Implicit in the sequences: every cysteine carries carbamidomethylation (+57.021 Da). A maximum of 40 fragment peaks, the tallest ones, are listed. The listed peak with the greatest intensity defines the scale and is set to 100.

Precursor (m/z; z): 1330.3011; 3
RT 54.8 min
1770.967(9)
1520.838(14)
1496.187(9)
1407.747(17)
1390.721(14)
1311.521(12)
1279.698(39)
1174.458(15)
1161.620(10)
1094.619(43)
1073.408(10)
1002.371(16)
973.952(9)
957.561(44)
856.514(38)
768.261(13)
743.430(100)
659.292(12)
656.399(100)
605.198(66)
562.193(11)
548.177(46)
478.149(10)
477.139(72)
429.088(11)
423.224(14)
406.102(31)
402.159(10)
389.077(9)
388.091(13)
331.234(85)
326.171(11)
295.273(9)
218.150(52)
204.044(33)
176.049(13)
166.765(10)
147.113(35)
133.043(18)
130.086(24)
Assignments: 147.113 is y1; 218.150 is y2; 331.234 is y3; 656.399 is y6; 743.430 is y7; 856.514 is y8; 957.561 is y9; 1094.619 is y10; 1279.698 is y12; 1407.747 is y13; 1520.838 is y14; 204.044 is b1; 406.102 is b3; 477.139 is b4; 548.177 is b5; 605.198 is b6; 768.261 is b7; 1002.371 is b9; 1073.408 is b10; 1174.458 is b11; 1311.521 is b12; 130.086 is y1-NH3; 1390.721 is y13-NH3; 388.091 is b3-H2O; 176.049 is a1; 326.171 is int. PLD; 423.224 is int. PPLD; 659.292 is int. PHATHD; 133.043 is immonium C(cam)
Rank 1: (+43.01)-CSDAAGYPHATHDLEGPPLDAYSIQGQHTISPLDLAK
ID confidence: confident, 99%
Modified residues: carbamylation on the N-terminus
Elemental formula: C173H262N48O59S
Explained intensity: 90%
Cleavages seen: 21 of 36
Residues whose order the peaks leave open: S2-D3, P8-H9, D13-S23, G26-Q27, P32-D34

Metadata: Organism(s): Homo sapiens. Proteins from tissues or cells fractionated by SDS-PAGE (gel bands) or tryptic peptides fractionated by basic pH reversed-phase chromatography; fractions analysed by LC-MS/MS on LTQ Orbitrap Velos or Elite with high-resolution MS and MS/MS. Experimental condition: clinical group: histologically normal; time: adult; material: CD4+ T cells; extract: basic reversed-phase peptide fractionation; method: basic reversed-phase fractionation, LTQ Orbitrap Velos; fraction: 12. The sample was digested using trypsin. Fragmentation | HCD.